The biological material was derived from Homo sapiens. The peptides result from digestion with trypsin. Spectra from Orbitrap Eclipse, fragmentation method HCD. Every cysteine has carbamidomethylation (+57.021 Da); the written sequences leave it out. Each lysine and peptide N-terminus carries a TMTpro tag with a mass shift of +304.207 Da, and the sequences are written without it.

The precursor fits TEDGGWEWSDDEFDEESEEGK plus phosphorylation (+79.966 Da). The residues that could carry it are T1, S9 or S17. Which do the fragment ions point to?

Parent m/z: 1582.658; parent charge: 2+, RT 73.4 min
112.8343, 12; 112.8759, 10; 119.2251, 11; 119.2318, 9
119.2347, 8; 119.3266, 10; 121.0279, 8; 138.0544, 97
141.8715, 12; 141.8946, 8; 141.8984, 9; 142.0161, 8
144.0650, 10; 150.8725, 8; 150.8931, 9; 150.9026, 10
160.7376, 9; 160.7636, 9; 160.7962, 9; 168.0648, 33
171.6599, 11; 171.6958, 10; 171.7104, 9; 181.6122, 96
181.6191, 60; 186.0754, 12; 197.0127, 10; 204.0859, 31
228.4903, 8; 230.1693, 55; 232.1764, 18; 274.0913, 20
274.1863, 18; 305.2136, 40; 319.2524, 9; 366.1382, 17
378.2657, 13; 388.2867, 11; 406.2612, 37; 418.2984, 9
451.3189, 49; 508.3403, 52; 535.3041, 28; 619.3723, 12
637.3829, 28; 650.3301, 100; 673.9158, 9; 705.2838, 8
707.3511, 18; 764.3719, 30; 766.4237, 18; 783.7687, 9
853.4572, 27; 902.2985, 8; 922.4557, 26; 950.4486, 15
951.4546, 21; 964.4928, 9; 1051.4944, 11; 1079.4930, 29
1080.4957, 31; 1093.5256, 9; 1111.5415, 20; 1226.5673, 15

The answer is S9, corresponding to TEDGGWEWS[+79.9663]DDEFDEESEEGK. S9 fits b1+ at 406.2612, b3+ at 650.3301 and b5+ at 764.3719; the alternative, T1, fails to. Take y5+ at 853.4572, y7+ at 1111.5415 and y8+ at 1226.5673: this evidence fits S9 and not S17.

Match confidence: confident
Peaks accounted for: y1+ (451.3189), y2+ (508.3403), y3+ (637.3829), y4+ (766.4237), y5+ (853.4572), y7+ (1111.5415), y8+ (1226.5673), b1+ (406.2612), b2+ (535.3041), b3+ (650.3301), b4+ (707.3511), b5+ (764.3719), b6+ (950.4486), b7+ (1079.4930), y3-H2O+ (619.3723), y6-H2O+ (964.4928), y7-H2O+ (1093.5256), a1+ (378.2657), a6+ (922.4557), a7+ (1051.4944), intact tag (305.2136), b7+ M+1 (1080.4957)